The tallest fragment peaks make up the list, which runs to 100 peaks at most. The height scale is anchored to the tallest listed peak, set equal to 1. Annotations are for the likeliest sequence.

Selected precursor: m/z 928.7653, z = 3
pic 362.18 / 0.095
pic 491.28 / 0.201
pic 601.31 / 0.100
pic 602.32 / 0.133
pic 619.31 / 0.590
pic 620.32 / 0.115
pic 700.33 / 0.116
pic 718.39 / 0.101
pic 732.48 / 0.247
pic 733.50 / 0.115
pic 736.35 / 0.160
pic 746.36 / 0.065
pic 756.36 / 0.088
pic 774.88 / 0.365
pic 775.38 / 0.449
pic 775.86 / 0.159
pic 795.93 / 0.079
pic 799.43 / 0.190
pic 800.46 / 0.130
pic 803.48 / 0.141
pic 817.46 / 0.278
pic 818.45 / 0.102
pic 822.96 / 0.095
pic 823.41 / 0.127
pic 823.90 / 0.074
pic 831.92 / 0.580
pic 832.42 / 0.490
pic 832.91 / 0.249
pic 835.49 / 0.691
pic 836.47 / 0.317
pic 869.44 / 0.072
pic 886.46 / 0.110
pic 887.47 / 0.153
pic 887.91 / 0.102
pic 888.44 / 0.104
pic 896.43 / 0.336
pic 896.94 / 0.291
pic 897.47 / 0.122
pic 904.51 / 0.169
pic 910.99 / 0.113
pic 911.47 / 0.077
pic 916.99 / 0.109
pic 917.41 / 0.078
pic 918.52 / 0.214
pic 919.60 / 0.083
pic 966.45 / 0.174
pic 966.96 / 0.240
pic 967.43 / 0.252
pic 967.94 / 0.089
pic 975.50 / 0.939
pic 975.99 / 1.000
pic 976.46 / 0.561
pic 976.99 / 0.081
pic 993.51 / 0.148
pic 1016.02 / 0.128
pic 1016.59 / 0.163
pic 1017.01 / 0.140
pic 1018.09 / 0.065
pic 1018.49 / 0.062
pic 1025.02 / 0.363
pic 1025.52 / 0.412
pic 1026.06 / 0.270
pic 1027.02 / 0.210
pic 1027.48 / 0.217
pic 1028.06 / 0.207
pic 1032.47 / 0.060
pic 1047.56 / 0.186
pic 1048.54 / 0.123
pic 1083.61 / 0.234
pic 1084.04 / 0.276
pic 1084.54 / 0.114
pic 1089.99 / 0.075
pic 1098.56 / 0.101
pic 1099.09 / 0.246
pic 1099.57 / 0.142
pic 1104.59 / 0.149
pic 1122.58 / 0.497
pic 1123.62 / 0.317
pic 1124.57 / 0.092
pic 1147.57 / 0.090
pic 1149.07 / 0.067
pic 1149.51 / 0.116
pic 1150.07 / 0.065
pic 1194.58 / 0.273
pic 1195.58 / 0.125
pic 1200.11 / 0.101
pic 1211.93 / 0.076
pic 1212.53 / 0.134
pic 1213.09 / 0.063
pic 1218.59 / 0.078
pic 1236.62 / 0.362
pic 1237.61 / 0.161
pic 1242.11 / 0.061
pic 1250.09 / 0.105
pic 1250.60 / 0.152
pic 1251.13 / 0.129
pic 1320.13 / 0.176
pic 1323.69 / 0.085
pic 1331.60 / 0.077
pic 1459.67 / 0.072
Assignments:
362.18 → y(3)
491.28 → y(4)
619.31 → y(5)
732.48 → y(6)
803.48 → y(7)
918.52 → y(8)
1047.56 → y(9)
1194.58 → y(10)
1323.69 → y(11)
774.88 → y(13)(2+)
831.92 → y(14)(2+)
896.43 → y(15)(2+)
975.50 → y(17)(2+)
1025.02 → y(18)(2+)
1098.56 → y(19)(2+)
1149.07 → y(20)(2+)
1250.09 → y(22)(2+)
736.35 → b(7)
835.49 → b(8)
993.51 → b(10)
1122.58 → b(11)
1236.62 → b(12)
795.93 → b(15)(2+)
869.44 → b(16)(2+)
1083.61 → b(20)(2+)
1147.57 → b(21)(2+)
601.31 → y(5)-H2O
602.32 → y(5)-NH3
718.39 → b(7)-H2O
817.46 → b(8)-H2O
904.51 → b(9)-H2O
1104.59 → b(11)-H2O
1218.59 → b(12)-H2O
620.32 → y(5) M+1
733.50 → y(6) M+1
818.45 → b(8)-H2O M+1
836.47 → b(8) M+1
919.60 → y(8) M+1
1048.54 → y(9) M+1
1123.62 → b(11) M+1
1195.58 → y(10) M+1
1237.61 → b(12) M+1
ID: DGITTTFVSAENPQEFEDAIQENTK [99%]
Mods: none; Molecular formula: C119H182N30O47; Calculated monoisotopic mass: 2783.2774 Da; Backbone bonds with an ion: 17 of 24; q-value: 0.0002; Protein match: O-acetylhomoserine/O-acetylserine sulfhydrylase (Blon_1696, B7GSU2); Species: Bifidobacterium longum; Order taken from the database: D1-I3, S9-A10, P13-Q14, N23-K25

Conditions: The study covers Bifidobacterium longum subsp. infantis and Bifidobacterium longum subsp. infantis ATCC 15697 = JCM 1222 = DSM 20088. Experimental condition: strain: ATCC 15697 (UMA 272); material: cells; medium: modified MRS with L-cysteine 0.03% only; time: mid-exponential phase. For digestion, trypsin was used. MS/MS acquired on Orbitrap Fusion. Expect fragment mass errors of up to 0.5 m/z.